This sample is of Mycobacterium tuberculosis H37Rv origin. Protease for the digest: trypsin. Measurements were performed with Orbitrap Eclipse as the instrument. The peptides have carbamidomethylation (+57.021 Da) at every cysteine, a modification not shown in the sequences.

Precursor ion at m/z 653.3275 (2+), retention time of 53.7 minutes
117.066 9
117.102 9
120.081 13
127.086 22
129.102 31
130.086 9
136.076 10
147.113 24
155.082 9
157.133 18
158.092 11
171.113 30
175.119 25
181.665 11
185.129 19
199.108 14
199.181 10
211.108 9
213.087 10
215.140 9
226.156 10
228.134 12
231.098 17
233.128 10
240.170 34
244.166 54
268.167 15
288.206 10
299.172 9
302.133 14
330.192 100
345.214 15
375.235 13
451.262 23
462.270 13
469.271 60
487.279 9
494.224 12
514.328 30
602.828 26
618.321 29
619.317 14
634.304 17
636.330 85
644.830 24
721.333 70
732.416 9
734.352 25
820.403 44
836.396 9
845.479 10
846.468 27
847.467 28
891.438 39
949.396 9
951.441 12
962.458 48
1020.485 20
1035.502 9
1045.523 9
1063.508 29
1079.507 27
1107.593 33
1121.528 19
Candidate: LATEAVSAMQER [99%]
Mods: none | Intensity explained: 21% | Bonds covered: 7 of 11 | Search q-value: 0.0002 | Protein match: Uncharacterized protein Rv2242 (Rv2242, P9WPH5) | Taxon: Mycobacterium tuberculosis
Matched peaks:
117.066 9 none
117.102 9 none
120.081 13 none
127.086 22 none
129.102 31 none
130.086 9 none
136.076 10 none
147.113 24 none
155.082 9 none
157.133 18 a2
158.092 11 y1-17
171.113 30 none
175.119 25 y1
181.665 11 none
185.129 19 b2
199.108 14 none
199.181 10 none
211.108 9 none
213.087 10 none
215.140 9 none
226.156 10 none
228.134 12 none
231.098 17 none
233.128 10 none
240.170 34 none
244.166 54 none
268.167 15 b3-18
288.206 10 none
299.172 9 none
302.133 14 none
330.192 100 none
345.214 15 none
375.235 13 none
451.262 23 none
462.270 13 none
469.271 60 none
487.279 9 none
494.224 12 none
514.328 30 none
602.828 26 none
618.321 29 none
619.317 14 none
634.304 17 y5
636.330 85 none
644.830 24 none
721.333 70 y6
732.416 9 none
734.352 25 none
820.403 44 y7
836.396 9 none
845.479 10 none
846.468 27 none
847.467 28 none
891.438 39 y8
949.396 9 none
951.441 12 none
962.458 48 none
1020.485 20 y9
1035.502 9 none
1045.523 9 none
1063.508 29 none
1079.507 27 none
1107.593 33 none
1121.528 19 y10